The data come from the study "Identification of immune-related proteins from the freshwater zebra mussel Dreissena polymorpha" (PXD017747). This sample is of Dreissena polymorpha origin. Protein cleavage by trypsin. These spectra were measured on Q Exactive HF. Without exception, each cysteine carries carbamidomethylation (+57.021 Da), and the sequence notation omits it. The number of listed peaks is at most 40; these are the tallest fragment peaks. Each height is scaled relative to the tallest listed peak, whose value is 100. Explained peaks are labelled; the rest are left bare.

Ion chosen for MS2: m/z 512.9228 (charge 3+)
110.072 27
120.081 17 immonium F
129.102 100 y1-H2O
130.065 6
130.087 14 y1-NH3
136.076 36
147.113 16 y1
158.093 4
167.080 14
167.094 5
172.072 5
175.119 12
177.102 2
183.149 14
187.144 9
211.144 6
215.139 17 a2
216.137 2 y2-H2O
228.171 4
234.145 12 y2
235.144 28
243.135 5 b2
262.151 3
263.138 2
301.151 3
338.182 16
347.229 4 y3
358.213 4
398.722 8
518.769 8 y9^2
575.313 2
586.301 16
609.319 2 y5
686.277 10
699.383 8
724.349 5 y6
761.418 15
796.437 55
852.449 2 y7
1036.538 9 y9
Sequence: LENGSPSKDFDLSK
Probability correct: 99%
Could also be: n/a
PTMs: none; Calculated mass: 1535.7468 Da; Precursor error: -0.1 ppm; Intensity explained: 41%; Bonds covered: 8 of 13; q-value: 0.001; Source protein: Uncharacterized protein (DPMN_148574, A0A9D4FC52); Neutral mass: 1535.747 Da; Order taken from the database: L1-E2, N3-S5, P6-S7, F10-D11